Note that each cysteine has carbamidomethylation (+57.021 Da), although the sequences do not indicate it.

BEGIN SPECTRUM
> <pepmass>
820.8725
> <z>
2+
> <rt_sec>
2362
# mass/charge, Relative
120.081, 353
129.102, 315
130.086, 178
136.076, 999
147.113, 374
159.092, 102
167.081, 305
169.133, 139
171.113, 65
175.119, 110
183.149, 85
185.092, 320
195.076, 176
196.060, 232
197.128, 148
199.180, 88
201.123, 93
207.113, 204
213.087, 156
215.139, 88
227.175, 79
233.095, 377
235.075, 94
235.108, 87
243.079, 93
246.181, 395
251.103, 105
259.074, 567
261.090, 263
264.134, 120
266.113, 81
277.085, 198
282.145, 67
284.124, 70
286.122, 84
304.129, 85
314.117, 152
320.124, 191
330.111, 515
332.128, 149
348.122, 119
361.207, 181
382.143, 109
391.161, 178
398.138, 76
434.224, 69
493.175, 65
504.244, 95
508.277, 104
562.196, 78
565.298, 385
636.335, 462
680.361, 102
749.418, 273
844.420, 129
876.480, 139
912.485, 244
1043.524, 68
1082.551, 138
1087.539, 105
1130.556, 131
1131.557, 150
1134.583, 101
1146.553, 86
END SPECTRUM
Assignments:
mz,ion
147.113,y1+
246.181,y2+
361.207,y3+
508.277,y4+
565.298,y5+
636.335,y6+
749.418,y7+
912.485,y8+
1043.524,y9+
1130.556,y10+
277.085,b2+
348.122,b3+
129.102,y1-H2O+
130.086,y1-NH3+
213.087,b2-CH4SO+
259.074,b2-H2O+
284.124,b3-CH4SO+
330.111,b3-H2O+
493.175,b4-H2O+
320.124,a3+
207.113,int(AY-CO)
235.108,int(AY)
251.103,int(YS)
382.143,int(M(+15.99)AY)
391.161,int(AGFD)
120.081,imm(F)
136.076,imm(Y)
1131.557,y10+ isotope
Top hit: EM(+15.99)AYSMYLAGFDVK [0.99]
Mods: oxidation on M2 | Molecular formula: C74H109N15O23S2 | Calculated mass: 1639.7262 Da | Error: +2.6 ppm | Explained intensity: 60% | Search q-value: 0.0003 | Measured neutral mass: 1639.730 Da

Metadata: The digesting enzyme was trypsin. MS2 spectra: HCD, acquired on Q Exactive.